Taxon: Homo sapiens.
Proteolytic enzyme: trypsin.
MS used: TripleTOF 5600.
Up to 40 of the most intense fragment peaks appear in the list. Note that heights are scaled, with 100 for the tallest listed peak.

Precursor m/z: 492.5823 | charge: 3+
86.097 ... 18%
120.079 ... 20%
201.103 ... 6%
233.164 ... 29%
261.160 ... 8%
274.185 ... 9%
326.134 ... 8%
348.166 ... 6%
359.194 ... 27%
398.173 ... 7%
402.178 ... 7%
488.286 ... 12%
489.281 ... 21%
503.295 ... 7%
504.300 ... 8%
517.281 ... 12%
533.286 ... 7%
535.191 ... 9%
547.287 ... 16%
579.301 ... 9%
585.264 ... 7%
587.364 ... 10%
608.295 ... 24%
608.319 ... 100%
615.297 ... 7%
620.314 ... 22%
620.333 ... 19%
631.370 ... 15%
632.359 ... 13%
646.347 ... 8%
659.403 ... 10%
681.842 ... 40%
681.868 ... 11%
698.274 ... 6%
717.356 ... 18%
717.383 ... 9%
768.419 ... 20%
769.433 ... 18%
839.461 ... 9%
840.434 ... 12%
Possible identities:
* SLADVESQVSAQNK | fairly confident, 90%
Elemental formula: C60H102N18O25
Explained intensity: 9%
Organism: Homo sapiens
Precursor neutral mass: 1474.725 Da
Annotated peaks:
- y2, 261.160
- y5, 547.287
- y6, 646.347
- b6, 615.297
- L/I immonium, 86.097